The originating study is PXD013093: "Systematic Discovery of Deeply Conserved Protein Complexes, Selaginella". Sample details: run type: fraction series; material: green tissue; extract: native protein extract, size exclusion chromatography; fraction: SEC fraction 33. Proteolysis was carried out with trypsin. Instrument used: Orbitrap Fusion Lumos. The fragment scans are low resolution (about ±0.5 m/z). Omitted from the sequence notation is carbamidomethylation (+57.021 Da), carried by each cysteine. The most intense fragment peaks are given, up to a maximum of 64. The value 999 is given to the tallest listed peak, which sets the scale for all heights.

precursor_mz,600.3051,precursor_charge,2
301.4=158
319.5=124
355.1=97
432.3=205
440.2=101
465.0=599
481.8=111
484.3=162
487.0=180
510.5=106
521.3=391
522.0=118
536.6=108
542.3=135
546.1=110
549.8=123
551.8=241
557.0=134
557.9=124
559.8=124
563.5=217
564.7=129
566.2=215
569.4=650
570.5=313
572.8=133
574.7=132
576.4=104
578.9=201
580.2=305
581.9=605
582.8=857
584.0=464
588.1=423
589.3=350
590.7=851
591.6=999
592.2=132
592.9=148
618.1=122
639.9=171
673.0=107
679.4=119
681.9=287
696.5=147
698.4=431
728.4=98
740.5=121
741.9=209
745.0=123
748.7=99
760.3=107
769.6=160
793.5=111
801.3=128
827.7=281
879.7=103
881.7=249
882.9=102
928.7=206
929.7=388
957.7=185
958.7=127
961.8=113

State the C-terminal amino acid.
R, that is, arginine.

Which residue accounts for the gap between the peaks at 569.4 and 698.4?
With a residue mass of 129.0, glutamate (E) matches the gap of 129.0.

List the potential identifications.
SAITEEHIGSR, 0.99

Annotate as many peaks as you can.
319.5,y3
432.3,y4
569.4,y5
698.4,y6
827.7,y7
928.7,y8
465.0,y8^2+
521.3,y9^2+
557.0,y10^2+
881.7,b8
484.3,b5-H2O
591.6,prec-H2O^2+
570.5,y5 M+1
882.9,b8 M+1

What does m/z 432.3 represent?
Assignment for m/z 432.3: y4, i.e. the last 4 residues (IGSR), charge 1+.

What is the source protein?
Lipoxygenase (SELMODRAFT_446634, D8ST60), residues 391 to 401.